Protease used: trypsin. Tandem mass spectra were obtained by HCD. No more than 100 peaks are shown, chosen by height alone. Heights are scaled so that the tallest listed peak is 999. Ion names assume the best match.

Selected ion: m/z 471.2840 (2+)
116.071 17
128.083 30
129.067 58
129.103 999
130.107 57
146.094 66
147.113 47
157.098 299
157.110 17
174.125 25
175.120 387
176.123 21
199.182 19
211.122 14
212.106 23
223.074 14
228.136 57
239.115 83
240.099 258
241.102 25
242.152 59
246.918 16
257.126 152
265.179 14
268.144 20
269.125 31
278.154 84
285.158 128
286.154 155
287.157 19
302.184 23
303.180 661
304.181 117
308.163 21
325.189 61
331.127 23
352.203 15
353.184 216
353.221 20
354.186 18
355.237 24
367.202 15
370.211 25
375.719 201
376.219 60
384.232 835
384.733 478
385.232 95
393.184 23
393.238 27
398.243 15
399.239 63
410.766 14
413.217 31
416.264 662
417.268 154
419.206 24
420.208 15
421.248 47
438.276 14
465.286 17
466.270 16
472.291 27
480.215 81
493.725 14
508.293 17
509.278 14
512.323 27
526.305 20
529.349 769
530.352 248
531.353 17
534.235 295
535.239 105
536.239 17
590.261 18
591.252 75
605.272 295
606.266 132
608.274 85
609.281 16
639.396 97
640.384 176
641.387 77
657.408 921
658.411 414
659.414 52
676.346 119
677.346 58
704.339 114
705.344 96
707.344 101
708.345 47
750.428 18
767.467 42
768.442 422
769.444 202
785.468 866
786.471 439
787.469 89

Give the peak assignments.
175.120 y1 +R
303.180 y2 +Q
416.264 y3 +I
529.349 y4 +L
265.179 y4 2+
657.408 y5 +Q
785.468 y6 +Q
393.238 y6 2+
157.098 b2 +GV
285.158 b3 +Q
413.217 b4 +Q
526.305 b5 +L
157.110 y1-H2O
286.154 y2-NH3
399.239 y3-NH3
512.323 y4-NH3
640.384 y5-NH3
768.442 y6-NH3
508.293 b5-H2O
509.278 b5-NH3
129.103 a2
228.136 int. VQ
242.152 int. QL
257.126 int. QQ
355.237 int. QLI
370.211 int. QQL
130.107 a2 M+1
176.123 y1 M+1
287.157 y2-NH3 M+1
304.181 y2 M+1
417.268 y3 M+1
530.352 y4 M+1
531.353 y4 M+2
641.387 y5-NH3 M+1
658.411 y5 M+1
659.414 y5 M+2
769.444 y6-NH3 M+1
786.471 y6 M+1
787.469 y6 M+2

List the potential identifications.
{"GVQQLIQR": 0.90}

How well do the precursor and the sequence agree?
Theoretical m/z = 471.2800, thus error = +8.5 ppm.